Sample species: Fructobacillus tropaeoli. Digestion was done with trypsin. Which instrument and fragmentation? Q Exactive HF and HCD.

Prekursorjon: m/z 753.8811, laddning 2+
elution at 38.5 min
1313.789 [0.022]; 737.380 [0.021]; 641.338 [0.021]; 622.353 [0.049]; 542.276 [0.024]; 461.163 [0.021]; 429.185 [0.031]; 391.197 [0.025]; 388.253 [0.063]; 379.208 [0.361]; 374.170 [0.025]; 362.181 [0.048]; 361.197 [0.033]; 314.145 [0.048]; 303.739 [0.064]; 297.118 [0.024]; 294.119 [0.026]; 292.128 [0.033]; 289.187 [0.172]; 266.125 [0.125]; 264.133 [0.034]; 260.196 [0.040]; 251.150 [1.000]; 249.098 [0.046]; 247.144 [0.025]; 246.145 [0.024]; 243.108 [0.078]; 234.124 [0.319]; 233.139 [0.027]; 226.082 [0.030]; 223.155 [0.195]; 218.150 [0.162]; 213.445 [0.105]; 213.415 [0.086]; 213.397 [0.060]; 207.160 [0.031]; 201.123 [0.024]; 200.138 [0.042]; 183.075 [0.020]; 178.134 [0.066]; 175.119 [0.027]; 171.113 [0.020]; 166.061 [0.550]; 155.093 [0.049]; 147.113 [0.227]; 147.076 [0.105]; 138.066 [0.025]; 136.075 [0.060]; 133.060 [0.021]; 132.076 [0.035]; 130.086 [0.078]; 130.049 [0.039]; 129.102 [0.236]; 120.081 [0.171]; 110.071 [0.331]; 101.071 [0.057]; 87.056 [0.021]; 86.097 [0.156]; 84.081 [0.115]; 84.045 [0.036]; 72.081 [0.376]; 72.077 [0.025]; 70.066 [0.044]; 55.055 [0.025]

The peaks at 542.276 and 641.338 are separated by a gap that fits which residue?
Subtraction gives 99.062, which matches the residue mass of valine (V) (99.068).

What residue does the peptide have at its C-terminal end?
That is lysine (K).

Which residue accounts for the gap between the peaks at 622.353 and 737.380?
Gap 115.027: aspartate (D), residue mass 115.027.

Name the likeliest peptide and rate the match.
#1 IHQYVEDSFVAAK | very strong

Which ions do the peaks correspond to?
72.081 -> imm V, 84.045 -> imm E-H2O, 84.081 -> imm K-NH3, 86.097 -> imm L/I, 101.071 -> imm Q, 110.071 -> imm H, 120.081 -> imm F, 129.102 -> y1-H2O, 130.086 -> y1-NH3, 136.075 -> imm Y, 147.113 -> y1, 171.113 -> internal-VA, 200.138 -> y2-H2O, 201.123 -> y2-NH3, 218.150 -> y2, 223.155 -> a2, 233.139 -> b2-H2O, 247.144 -> internal-FV, 251.150 -> b2, 264.133 -> internal-QY-CO, 266.125 -> internal-HQ, 289.187 -> y3, 292.128 -> internal-QY, 361.197 -> b3-H2O, 362.181 -> b3-NH3, 379.208 -> b3, 388.253 -> y4, 391.197 -> internal-QYV, 429.185 -> internal-HQY, 542.276 -> b4, 622.353 -> y6, 641.338 -> b5, 737.380 -> y7

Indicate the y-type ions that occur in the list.
y1, y2, y3, y4, y6 and y7.

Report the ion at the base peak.
What appears at m/z 251.150 is b2, namely the first 2 residues (IH), charge 1+.

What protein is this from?
mRNA degradation ribonuclease J1/J2 (RnjA) (R53137_KAKDMLNK_00523, A0ABN9YNI2), residues 209 to 221; number of other genes with the same peptide: 1.